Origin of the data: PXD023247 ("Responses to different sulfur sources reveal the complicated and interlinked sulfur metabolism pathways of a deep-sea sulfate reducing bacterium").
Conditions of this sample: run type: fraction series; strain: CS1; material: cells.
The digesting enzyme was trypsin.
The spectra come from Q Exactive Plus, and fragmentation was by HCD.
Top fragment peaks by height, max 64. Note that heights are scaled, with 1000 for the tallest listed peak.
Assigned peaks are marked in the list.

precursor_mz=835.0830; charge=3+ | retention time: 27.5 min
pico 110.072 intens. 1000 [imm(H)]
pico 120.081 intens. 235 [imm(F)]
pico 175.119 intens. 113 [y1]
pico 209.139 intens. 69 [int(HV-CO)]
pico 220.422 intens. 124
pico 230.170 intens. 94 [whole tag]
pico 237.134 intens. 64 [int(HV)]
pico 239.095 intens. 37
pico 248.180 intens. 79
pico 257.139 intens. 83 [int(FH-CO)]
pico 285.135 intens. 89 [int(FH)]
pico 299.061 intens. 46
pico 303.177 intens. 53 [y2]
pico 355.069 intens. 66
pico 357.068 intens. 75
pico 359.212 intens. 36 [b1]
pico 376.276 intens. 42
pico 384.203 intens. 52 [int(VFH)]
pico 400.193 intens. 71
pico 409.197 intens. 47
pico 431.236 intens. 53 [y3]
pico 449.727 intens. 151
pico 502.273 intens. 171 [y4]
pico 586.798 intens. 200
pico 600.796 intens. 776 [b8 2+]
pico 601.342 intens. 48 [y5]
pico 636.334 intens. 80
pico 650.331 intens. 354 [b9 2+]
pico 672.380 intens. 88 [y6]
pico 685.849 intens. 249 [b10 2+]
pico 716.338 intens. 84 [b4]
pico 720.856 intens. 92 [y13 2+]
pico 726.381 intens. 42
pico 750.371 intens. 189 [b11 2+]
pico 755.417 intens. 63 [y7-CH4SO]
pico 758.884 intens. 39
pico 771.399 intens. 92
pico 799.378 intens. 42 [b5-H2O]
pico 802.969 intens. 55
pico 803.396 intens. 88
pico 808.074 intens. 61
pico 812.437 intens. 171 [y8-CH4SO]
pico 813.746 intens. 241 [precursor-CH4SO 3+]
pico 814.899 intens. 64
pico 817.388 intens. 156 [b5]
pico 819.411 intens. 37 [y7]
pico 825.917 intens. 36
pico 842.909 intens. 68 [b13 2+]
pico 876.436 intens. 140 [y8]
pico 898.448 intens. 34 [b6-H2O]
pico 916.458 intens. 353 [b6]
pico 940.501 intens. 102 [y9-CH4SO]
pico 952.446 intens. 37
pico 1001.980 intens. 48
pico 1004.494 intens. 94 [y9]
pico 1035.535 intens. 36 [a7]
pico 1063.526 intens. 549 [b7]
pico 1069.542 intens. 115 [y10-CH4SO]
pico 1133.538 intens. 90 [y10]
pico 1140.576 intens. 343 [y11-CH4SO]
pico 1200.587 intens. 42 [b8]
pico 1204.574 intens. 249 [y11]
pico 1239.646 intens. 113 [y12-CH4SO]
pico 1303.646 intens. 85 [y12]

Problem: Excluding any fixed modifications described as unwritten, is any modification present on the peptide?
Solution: Yes, the peptide has a TMT 6/10/11-plex tag on the N-terminus and oxidation on M14.

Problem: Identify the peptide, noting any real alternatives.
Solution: [+229.1629]-ENNETVFHVAEQGM[+15.9949]AVAQQR (0.99)

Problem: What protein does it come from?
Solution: Disulfide bond formation protein DsbA (E8L03_08500, A0ABX6NGT6), residues 53 to 72; it is shared, with other genes numbering 1.

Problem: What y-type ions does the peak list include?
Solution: y1, y2, y3, y4, y5, y6, y7, y8, y9, y10, y11, y12 and y13.